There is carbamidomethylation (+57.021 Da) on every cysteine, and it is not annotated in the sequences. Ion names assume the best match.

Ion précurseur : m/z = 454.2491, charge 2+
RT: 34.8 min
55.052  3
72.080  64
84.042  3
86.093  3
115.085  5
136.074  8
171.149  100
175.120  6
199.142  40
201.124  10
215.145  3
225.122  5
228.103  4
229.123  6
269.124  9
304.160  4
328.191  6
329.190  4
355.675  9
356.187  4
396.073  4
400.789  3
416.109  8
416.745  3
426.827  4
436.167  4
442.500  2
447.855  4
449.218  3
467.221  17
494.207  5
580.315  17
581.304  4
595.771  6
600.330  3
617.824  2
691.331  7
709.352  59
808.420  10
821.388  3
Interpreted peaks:
175.120: y1 +R
304.160: y2 +E
467.221: y3 +Y
580.315: y4 +L
709.352: y5 +E
808.420: y6 +V
199.142: b2 +VV
328.191: b3 +E
449.218: y3-H2O
691.331: y5-H2O
171.149: a2
72.080: imm V
136.074: imm Y
Best candidate: VVELYER [very high]
Modifications: none | Molecular formula: C41H66N10O13 | Precursor mass error: +2.8 ppm | Backbone bonds with an ion: 6 of 6 | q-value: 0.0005 | Protein match: NH(3)-dependent NAD(+) synthetase (nadE, I3R5Z8) | Location: 254-260 | Species: Haloferax mediterranei | Measured neutral mass: 906.484 Da

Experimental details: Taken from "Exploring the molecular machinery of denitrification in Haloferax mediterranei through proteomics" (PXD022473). The sample material stems from Haloferax mediterranei ATCC 33500. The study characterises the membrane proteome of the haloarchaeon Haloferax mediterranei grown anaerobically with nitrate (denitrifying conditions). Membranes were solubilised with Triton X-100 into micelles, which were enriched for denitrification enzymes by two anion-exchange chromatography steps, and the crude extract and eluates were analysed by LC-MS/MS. Sample conditions: strain: R-4 (ATCC 33500); material: membrane fraction (detergent micelles); genotype: wild type; treatment: anaerobic with 50 mM nitrate (denitrifying); time: 6 days anaerobic incubation; medium: 20% salt water with 0.5% yeast extract; extract: Triton X-100 solubilised membrane proteins; method: reversed-phase peptide LC, positive ESI QTOF, Auto MS/MS. Digested with trypsin. Fragment ions were generated by CID.